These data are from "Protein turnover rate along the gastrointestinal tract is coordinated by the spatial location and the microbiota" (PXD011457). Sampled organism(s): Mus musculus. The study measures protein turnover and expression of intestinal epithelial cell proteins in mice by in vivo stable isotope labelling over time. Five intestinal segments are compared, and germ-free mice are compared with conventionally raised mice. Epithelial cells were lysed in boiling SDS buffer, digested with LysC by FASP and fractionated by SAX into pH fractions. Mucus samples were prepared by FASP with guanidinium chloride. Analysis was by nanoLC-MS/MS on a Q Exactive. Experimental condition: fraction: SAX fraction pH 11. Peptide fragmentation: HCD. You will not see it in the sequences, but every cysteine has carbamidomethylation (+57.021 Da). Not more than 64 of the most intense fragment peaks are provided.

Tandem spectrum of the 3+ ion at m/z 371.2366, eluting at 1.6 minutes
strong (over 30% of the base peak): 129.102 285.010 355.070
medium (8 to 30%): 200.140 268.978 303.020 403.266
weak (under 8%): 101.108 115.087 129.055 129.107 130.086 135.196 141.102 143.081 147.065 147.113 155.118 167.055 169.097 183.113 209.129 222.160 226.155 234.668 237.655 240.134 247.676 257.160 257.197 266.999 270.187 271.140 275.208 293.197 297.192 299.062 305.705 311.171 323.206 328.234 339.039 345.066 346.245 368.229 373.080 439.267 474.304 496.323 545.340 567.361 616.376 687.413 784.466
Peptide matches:
* AKKPAAAAGAKK | high, 99%
Modifications: none
Calculated mass: 1110.6873 Da
Precursor mass error: +0.6 ppm
Bonds covered: 10 of 11
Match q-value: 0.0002
Peak identities:
101.108  imm. K
129.102  y1-H2O
130.086  y1-NH3
147.113  y1
183.113  b2-NH3
200.140  b2
237.655  y5^2
257.197  y2-H2O
275.208  y2
328.234  b3
346.245  y3
403.266  y4
474.304  y5
496.323  b5
545.340  y6
567.361  b6
616.376  y7
687.413  y8
784.466  y9